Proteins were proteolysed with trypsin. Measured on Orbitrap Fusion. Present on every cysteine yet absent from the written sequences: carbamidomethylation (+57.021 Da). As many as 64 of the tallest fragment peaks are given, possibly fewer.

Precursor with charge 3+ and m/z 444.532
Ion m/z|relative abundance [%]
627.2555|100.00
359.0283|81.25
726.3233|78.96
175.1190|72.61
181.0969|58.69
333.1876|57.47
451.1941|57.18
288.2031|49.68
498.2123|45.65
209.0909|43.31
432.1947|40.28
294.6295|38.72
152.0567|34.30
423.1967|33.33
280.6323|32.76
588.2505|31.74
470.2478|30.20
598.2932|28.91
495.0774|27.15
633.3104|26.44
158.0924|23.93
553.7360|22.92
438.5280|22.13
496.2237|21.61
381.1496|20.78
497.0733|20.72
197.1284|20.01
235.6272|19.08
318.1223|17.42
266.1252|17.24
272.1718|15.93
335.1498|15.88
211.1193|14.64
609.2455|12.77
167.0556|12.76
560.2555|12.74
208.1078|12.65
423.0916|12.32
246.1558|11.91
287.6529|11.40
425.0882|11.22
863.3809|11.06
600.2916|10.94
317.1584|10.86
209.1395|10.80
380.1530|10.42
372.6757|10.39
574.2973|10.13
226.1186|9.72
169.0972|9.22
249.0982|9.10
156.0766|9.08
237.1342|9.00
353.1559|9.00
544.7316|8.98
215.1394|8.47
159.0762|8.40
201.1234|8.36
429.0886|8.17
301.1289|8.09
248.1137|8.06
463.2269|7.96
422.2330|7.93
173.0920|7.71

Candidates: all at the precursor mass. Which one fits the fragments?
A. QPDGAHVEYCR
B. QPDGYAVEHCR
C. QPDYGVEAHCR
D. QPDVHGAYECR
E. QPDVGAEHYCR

Option A.

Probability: 99%
Matched peaks: 627.2555 (y4+), 726.3233 (y5+), 175.1190 (y1+), 451.1941 (b5-H2O+), 498.2123 (y3+), 209.0909 (b2-NH3+), 432.1947 (y6++), 294.6295 (b6-H2O++), 588.2505 (b6-H2O+), 158.0924 (y1-NH3+), 553.7360 (y9++), 438.5280 (p-H2O+++), 496.2237 (y8++), 381.1496 (internal-DGAH), 318.1223 (y2-NH3+), 266.1252 (internal-GAH), 335.1498 (y2+), 609.2455 (y4-H2O+), 208.1078 (b2-H2O+), 863.3809 (y6+), 209.1395 (internal-HV-CO), 380.1530 (b4-H2O+), 226.1186 (b2+), 237.1342 (internal-HV), 544.7316 (y9-H2O++)